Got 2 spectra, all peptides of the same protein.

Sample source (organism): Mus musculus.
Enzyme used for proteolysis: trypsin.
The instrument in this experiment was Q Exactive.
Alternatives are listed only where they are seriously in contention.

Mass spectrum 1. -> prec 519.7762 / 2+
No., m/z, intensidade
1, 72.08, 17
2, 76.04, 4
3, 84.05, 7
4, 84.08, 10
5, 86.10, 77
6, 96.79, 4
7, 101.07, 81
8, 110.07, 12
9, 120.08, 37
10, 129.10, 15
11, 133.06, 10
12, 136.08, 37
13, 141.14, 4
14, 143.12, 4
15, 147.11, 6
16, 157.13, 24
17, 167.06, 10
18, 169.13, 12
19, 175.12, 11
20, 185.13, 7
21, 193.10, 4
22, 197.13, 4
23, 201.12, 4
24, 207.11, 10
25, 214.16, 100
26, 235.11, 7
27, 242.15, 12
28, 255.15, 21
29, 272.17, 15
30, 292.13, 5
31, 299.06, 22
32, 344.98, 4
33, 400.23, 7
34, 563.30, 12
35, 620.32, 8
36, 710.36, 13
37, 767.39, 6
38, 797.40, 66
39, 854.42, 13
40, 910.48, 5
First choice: [Carbamidomethyl]-ALSFYQPR
Match probability: 0.85
Could also be: another sequence or form - 0.15
Fragment annotation: 84.05 [Q-NH3 immonium] | 86.10 [L/I immonium] | 101.07 [a1+] | 120.08 [F immonium] | 136.08 [Y immonium] | 175.12 [y1+] | 201.12 [int. LS] | 207.11 [int. SF-CO] | 214.16 [a2+] | 235.11 [int. SF] | 242.15 [b2+] | 255.15 [y2-NH3+] | 272.17 [y2+] | 292.13 [int. YQ] | 400.23 [y3+] | 563.30 [y4+] | 710.36 [y5+] | 767.39 [b6+] | 797.40 [y6+] | 910.48 [y7+]

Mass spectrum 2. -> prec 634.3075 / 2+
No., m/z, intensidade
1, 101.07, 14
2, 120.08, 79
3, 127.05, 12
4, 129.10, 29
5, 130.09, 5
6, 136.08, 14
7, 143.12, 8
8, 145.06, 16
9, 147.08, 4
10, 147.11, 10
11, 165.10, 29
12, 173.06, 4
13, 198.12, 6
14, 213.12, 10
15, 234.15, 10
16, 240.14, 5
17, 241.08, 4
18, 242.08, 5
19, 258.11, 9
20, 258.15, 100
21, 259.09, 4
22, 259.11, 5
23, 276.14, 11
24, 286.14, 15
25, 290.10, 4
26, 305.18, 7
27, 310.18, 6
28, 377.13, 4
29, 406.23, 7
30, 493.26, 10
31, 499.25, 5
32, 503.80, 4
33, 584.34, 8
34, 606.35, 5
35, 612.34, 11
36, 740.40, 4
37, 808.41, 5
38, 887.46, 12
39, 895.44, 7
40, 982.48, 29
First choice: [Carbamidomethyl]-DLSSSDLSTASK
Match probability: 0.85
Could also be: D[Carbamidomethyl]LSSSDLSTASK - 0.05
Same sequence; the site is what is uncertain.
Fragment annotation (top candidate): 129.10 [y1-H2O+] | 130.09 [y1-NH3+] | 145.06 [a1+] | 147.11 [y1+] | 173.06 [b1+] | 234.15 [y2+] | 258.15 [a2+] | 286.14 [b2+] | 290.10 [int. SSD] | 305.18 [y3+] | 377.13 [int. SSSD] | 406.23 [y4+] | 493.26 [y5+] | 606.35 [y6+] | 808.41 [y8+] | 895.44 [y9+] | 982.48 [y10+]

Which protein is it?
Pregnancy zone protein (Pzp, Q61838).

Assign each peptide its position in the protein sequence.
ALSFYQPR (1206-1213), DLSSSDLSTASK (1240-1251).

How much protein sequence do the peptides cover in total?
20/1495 residues (1%).